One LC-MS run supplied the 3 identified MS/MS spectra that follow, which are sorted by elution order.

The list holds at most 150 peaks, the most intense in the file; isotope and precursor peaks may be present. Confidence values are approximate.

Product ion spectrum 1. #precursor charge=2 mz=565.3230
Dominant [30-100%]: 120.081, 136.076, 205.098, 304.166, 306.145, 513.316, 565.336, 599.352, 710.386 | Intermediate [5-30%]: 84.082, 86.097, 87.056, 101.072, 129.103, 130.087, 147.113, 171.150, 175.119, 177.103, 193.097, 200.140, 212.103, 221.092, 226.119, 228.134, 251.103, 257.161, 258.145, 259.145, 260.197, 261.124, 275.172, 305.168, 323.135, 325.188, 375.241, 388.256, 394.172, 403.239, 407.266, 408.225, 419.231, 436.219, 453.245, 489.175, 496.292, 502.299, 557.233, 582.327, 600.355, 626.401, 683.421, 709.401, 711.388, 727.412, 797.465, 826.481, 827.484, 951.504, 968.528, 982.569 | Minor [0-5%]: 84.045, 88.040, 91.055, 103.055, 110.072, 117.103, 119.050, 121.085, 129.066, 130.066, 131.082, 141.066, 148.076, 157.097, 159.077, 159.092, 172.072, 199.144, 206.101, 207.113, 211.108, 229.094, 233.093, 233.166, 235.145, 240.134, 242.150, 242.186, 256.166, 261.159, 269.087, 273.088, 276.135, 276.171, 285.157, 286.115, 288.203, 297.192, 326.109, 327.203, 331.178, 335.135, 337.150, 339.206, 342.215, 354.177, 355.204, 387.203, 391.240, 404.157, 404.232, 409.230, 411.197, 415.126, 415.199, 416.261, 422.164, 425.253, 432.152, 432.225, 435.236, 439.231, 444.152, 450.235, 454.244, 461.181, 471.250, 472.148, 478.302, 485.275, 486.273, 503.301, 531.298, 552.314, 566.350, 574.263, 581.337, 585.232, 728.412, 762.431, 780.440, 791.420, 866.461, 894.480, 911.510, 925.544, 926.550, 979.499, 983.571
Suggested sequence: FGVVQPNIQK
Certainty: 99%
Lower-ranked matches: n/a
Annotation:
147.113,y1
275.172,y2
388.256,y3
502.299,y4
599.352,y5
727.412,y6
826.481,y7
925.544,y8
982.569,y9
205.098,b2
304.166,b3
403.239,b4
531.298,b5
129.103,y1-H2O
130.087,y1-NH3
257.161,y2-H2O
258.145,y2-NH3
485.275,y4-NH3
582.327,y5-NH3
710.386,y6-NH3
177.103,a2
276.171,a3
375.241,a4
503.301,a5
256.166,internal GVV
325.188,internal VQP
327.203,internal VVQ
439.231,internal VQPN
453.245,internal QPNI
84.045,imm. Q-NH3
84.082,imm. K-NH3
86.097,imm. L/I
87.056,imm. N
101.072,imm. Q
120.081,imm. F
121.085,imm. F+i
206.101,b2+i
305.168,b3+i
454.244,internal QPNI+i
600.355,y5+i
711.388,y6-NH3+i
728.412,y6+i
827.484,y7+i
926.550,y8+i
983.571,y9+i
Likely also present: YGNNGLPQLR, 2+, precursor 566.30. Ions: y1 175.119, b2 221.092, y2 288.203, b3 335.135, y3 416.261, y4 513.316, y5 626.401, y6 683.421, y7 797.465, y8 911.510, y9 968.528

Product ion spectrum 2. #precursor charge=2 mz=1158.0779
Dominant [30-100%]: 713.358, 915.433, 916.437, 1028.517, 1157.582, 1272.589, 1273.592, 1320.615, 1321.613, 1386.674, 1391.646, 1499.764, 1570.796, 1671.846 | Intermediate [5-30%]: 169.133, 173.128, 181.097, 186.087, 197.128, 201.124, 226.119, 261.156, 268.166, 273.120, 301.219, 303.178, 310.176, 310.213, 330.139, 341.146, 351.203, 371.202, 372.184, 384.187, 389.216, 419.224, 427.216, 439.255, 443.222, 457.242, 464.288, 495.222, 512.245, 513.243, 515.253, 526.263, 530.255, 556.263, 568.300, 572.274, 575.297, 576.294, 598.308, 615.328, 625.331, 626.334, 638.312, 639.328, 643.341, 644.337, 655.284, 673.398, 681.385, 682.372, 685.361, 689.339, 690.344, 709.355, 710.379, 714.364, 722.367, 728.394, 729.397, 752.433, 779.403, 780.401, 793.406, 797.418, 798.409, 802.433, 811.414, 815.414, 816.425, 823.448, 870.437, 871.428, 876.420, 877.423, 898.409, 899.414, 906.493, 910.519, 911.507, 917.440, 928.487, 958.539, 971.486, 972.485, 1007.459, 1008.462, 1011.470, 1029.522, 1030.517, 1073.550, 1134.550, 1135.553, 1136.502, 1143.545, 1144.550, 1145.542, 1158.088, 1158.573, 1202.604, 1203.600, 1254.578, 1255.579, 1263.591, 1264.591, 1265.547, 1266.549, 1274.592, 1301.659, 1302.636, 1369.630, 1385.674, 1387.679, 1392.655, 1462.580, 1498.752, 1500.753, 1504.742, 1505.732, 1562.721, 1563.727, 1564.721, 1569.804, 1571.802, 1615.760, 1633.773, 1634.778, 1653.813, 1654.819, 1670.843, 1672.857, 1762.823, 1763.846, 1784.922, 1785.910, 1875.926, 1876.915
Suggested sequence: ATAPVLEELAGEYTGQIDFYK
Certainty: 99%
Lower-ranked matches: n/a
Annotation:
310.176,y2
457.242,y3
572.274,y4
685.361,y5
870.437,y7
971.486,y8
1134.550,y9
1263.591,y10
1320.615,y11
1391.646,y12
1504.742,y13
1633.773,y14
1762.823,y15
1875.926,y16
682.372,b7
811.414,b8
1615.760,y14-H2O
226.119,b3-H2O
793.406,b8-H2O
906.493,b9-H2O
268.166,internal APV
310.213,internal PVL
439.255,internal PVLE
568.300,internal PVLEE
681.385,internal PVLEEL
972.485,y8+i
1135.553,y9+i
1264.591,y10+i
1321.613,y11+i
1392.655,y12+i
1634.778,y14+i
1876.915,y16+i

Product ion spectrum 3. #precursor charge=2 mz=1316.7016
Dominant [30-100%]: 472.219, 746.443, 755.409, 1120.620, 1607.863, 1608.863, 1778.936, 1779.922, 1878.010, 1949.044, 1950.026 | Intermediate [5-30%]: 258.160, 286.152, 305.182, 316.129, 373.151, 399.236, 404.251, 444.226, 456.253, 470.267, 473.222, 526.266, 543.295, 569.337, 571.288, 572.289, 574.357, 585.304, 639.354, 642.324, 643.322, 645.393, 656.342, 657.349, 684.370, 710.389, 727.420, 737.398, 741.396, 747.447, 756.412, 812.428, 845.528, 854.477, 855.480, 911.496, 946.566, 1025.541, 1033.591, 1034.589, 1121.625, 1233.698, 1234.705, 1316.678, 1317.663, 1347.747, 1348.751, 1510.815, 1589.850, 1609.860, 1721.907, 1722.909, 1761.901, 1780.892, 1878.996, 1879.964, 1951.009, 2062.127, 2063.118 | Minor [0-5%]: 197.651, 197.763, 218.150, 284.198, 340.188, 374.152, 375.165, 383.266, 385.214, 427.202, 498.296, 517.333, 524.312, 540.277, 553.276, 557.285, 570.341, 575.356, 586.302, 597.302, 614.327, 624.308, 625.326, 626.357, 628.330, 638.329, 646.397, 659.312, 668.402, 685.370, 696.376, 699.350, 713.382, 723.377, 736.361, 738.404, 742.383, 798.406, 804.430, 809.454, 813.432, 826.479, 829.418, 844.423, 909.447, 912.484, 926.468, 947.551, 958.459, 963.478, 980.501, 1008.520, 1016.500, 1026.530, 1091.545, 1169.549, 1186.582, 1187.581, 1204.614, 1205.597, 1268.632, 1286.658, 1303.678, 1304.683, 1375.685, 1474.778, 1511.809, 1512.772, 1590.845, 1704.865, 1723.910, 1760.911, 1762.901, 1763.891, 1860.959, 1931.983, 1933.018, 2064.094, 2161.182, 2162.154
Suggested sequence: VGEWVIAVGNPYNLSSTVTAGIVSAK
Certainty: 99%
Lower-ranked matches: n/a
Annotation:
218.150,y2
305.182,y3
404.251,y4
517.333,y5
574.357,y6
645.393,y7
746.443,y8
946.566,y10
1033.591,y11
1120.620,y12
1233.698,y13
1347.747,y14
1510.815,y15
1607.863,y16
804.430,y16^2
1721.907,y17
1778.936,y18
1878.010,y19
1949.044,y20
2062.127,y21
2161.182,y22
472.219,b4
571.288,b5
684.370,b6
755.409,b7
854.477,b8
911.496,b9
1025.541,b10
1512.772,b14
1589.850,y16-H2O
1704.865,y17-NH3
1760.911,y18-H2O
1761.901,y18-NH3
1860.959,y19-NH3
553.276,b5-H2O
737.398,b7-H2O
1008.520,b10-NH3
1268.632,b12-NH3
444.226,a4
543.295,a5
826.479,a8
284.198,internal VIA
316.129,internal EW
373.151,internal GEW
375.165,internal NPY
383.266,internal VIAV
374.152,internal GEW+i
473.222,b4+i
572.289,b5+i
575.356,y6+i
646.397,y7+i
685.370,b6+i
738.404,b7-H2O+i
747.447,y8+i
756.412,b7+i
855.480,b8+i
1034.589,y11+i
1121.625,y12+i
1234.705,y13+i
1348.751,y14+i
1511.809,y15+i
1590.845,y16-H2O+i
1608.863,y16+i
1609.860,y16+2i
1722.909,y17+i
1723.910,y17+2i
1762.901,y18-NH3+i
1763.891,y18-NH3+2i
2063.118,y21+i

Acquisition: This one is from Segatella baroniae B14. Conditions of this sample: strain: B14; material: cells; medium: M2-B. The protease used was trypsin. Fragment spectra were generated by HCD and measured on Q Exactive HF.